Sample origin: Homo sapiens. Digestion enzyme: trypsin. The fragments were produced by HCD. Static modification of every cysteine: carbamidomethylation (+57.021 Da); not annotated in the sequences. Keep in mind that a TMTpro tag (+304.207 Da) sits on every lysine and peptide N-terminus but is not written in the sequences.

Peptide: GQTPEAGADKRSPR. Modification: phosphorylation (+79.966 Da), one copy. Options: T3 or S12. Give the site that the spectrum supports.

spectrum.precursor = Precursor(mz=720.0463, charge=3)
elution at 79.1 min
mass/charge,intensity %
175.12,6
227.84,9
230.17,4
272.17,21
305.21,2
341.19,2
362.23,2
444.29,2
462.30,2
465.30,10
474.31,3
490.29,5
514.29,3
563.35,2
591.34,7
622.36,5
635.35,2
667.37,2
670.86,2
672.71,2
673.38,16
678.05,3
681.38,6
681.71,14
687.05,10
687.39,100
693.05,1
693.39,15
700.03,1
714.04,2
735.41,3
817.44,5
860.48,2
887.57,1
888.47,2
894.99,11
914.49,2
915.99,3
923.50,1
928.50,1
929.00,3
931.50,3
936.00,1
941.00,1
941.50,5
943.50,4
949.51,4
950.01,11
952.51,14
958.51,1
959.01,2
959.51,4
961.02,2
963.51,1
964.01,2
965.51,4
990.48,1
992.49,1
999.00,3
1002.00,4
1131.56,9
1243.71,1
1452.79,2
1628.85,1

Take b3 at 591.34, b5 at 817.44 and b9 at 1131.56: this evidence fits S12 and not T3. The position is S12, as in GQTPEAGADKRS(ph)PR.

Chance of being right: 99%
Matched peaks:
  175.12 y1
  272.17 y2
  514.29 y5^2
  362.23 b1
  490.29 b2
  591.34 b3
  817.44 b5
  888.47 b6
  1131.56 b9
  860.48 b11^2
  341.19 y3-H3PO4
  465.30 y5-H3PO4^2
  1243.71 y9-H3PO4
  622.36 y9-H3PO4^2
  735.41 y11-H3PO4^2
  894.99 b12-H3PO4^2
  462.30 a2
  563.35 a3
  687.39 precursor-H3PO4^3
  714.04 precursor-H2O^3
  305.21 tag ion